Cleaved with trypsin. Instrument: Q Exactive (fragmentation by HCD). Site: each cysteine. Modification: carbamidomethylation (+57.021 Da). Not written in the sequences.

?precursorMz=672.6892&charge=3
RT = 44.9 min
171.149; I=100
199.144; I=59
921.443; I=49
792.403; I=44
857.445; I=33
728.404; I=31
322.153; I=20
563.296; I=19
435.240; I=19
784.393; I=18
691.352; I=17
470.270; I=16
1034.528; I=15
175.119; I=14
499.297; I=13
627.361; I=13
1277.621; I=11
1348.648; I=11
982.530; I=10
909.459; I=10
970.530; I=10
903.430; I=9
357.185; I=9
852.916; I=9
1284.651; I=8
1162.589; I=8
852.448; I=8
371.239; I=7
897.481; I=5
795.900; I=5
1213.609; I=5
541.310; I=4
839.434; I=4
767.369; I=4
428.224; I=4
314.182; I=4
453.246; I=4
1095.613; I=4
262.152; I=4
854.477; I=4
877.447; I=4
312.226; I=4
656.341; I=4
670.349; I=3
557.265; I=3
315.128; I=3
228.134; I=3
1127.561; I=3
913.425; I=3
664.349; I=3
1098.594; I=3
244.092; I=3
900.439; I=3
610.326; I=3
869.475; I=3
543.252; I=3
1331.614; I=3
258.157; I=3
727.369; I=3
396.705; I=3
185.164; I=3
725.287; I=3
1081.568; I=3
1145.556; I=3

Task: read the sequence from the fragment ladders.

The precursor sits at m/z 672.6892 with charge 3+, so the neutral mass is 2015.046 Da.

y ladder from the C-terminus, baseline water + proton = 19.018:
y1 175.119: +156.101 = R
y2 322.153: +147.034 = M(+15.99)
y3 435.240: +113.087 = L/I
y4 563.296: +128.056 = Q
y5 691.352: +128.056 = Q
y6 792.403: +101.051 = T
y7 921.443: +129.040 = E
y8 1034.528: +113.085 = L/I
y9 1162.589: +128.061 = Q
y10 1277.621: +115.032 = D
y11 1348.648: +71.027 = A
Intact peptide (MH+) less the final y ion: 667.41 = a gap that this step does not resolve

The b ions, taken from the N-terminus, build up from a proton (1.007):
b2 199.144: +198.137 = perhaps V + V
b3 312.226: +113.082 = L/I
b ion 854.477: +542.251 = a gap that this step does not resolve
b ion 982.530: +128.053 = Q
b ion 1095.613: +113.083 = L/I

Across the two ladders, b 312.226 to the complement of y 1348.648: 356.19 = a gap that this step does not resolve

Putting the steps together: {198.137}L{356.19}ADQLETQQLM(ox)R. This is not a full sequence. Each L may be isoleucine.

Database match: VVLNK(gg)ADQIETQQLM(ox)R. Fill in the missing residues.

Gap 198.137 -> VV (198.137)
Gap 356.19 -> NK(gg) (356.181)
The peptide's calculated mass is 2015.047 Da.

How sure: 0.99
Fragment ions: 171.149 a_2, 199.144 b_2, 921.443 y_7, 792.403 y_6, 857.445 y_7-CH4SO, 728.404 y_6-CH4SO, 322.153 y_2, 563.296 y_4, 435.240 y_3, 691.352 y_5, 470.270 internal LNK(gg), 1034.528 y_8, 175.119 y_1, 499.297 y_4-CH4SO, 627.361 y_5-CH4SO, 1277.621 y_10, 1348.648 y_11, 982.530 b_8, 909.459 y_14²⁺, 970.530 y_8-CH4SO, 903.430 y_7-H2O, 357.185 internal NK(gg), 852.916 y_13²⁺, 1284.651 y_11-CH4SO, 1162.589 y_9, 371.239 y_3-CH4SO, 795.900 y_12²⁺, 1213.609 y_10-CH4SO, 541.310 internal LNK(gg)A, 839.434 b_14-NH3²⁺, 428.224 internal NK(gg)A, 314.182 internal K(gg)A, 1095.613 b_9, 854.477 b_7, 312.226 b_3, 557.265 internal K(gg)ADQ, 315.128 internal ADQ, 228.134 internal LN, 1098.594 y_9-CH4SO, 244.092 internal DQ, 543.252 internal NK(gg)AD, 1331.614 y_11-NH3, 258.157 y_2-CH4SO, 396.705 y_6²⁺, 1145.556 y_9-NH3